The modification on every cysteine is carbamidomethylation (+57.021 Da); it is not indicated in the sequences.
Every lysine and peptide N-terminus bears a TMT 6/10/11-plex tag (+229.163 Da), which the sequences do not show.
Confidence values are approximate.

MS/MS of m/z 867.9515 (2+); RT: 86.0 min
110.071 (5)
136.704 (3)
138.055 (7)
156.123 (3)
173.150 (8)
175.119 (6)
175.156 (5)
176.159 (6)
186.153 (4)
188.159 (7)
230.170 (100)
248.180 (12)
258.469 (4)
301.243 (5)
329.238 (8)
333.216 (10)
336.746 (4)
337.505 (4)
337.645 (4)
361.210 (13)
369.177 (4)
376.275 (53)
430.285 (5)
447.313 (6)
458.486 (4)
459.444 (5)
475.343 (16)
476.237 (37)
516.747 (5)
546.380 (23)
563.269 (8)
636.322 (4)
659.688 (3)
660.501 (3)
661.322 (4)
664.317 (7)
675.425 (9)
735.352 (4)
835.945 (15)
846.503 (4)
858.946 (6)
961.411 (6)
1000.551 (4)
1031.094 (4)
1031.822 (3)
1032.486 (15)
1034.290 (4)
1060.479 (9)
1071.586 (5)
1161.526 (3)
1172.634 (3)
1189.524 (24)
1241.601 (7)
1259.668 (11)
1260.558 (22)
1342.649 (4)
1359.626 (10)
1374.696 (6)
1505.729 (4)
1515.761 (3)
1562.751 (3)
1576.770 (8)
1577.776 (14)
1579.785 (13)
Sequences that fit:
- MDSTAN[Ammonia-loss]EVEAVK	0.75
- something else	0.25
Assignments: intact tag (230.170) | a1 (333.216) | b1 (361.210) | y1 (376.275) | y2 (475.343) | b2 (476.237) | y3 (546.380) | b3 (563.269) | a4 (636.322) | b4 (664.317) | y4 (675.425) | b5 (735.352) | prec-H2O++ (858.946) | b7 (961.411) | y7 (1000.551) | a8 (1032.486) | b8 (1060.479) | y8 (1071.586) | a9 (1161.526) | y9 (1172.634) | b9 (1189.524) | y10 (1259.668) | b10 (1260.558) | b11 (1359.626) | y11 (1374.696)

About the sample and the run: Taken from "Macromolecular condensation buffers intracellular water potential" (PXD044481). Source organism: Mus musculus. Sample details: material: primary lung fibroblasts; tmt channels: control, hypoosmotic, hyperosmotic, low temperature, high temperature (duplicates) mixed in one run. Digest: trypsin. How were the spectra acquired? On Q Exactive, using HCD.